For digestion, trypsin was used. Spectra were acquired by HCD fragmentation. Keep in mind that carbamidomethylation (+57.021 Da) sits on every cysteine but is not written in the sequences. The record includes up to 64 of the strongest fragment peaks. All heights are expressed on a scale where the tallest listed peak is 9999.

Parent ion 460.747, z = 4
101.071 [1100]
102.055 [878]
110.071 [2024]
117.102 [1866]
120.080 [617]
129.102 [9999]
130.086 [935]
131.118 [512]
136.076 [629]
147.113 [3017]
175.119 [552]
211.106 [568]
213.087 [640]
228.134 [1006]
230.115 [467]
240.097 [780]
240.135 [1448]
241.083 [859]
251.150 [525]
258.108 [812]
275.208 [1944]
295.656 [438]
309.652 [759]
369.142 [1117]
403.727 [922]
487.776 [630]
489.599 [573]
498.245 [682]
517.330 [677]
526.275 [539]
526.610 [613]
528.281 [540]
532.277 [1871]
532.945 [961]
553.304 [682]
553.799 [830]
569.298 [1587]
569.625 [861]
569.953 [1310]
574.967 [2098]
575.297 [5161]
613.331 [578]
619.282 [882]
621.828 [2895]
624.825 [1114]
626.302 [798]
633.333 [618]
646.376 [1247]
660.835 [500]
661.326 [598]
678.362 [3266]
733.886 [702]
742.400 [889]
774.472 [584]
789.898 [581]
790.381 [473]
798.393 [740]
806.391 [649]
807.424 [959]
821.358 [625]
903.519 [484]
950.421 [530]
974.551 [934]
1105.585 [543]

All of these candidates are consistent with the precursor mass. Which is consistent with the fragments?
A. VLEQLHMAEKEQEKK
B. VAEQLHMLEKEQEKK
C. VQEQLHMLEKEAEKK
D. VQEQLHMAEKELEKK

Select D (VQEQLHMAEKELEKK). Series b and y, matched ions: 3 for A, 4 for B, 10 for C and 14 for D.

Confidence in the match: 99%
Peak identities:
mz,ion
147.113,y1
275.208,y2
517.330,y4
646.376,y5
774.472,y6
903.519,y7
974.551,y8
487.776,y8++
1105.585,y9
553.304,y9++
621.828,y10++
678.362,y11++
742.400,y12++
228.134,b2
129.102,y1-H2O
130.086,y1-NH3
733.886,y12-NH3++
211.106,b2-NH3
101.071,imm Q
102.055,imm E
110.071,imm H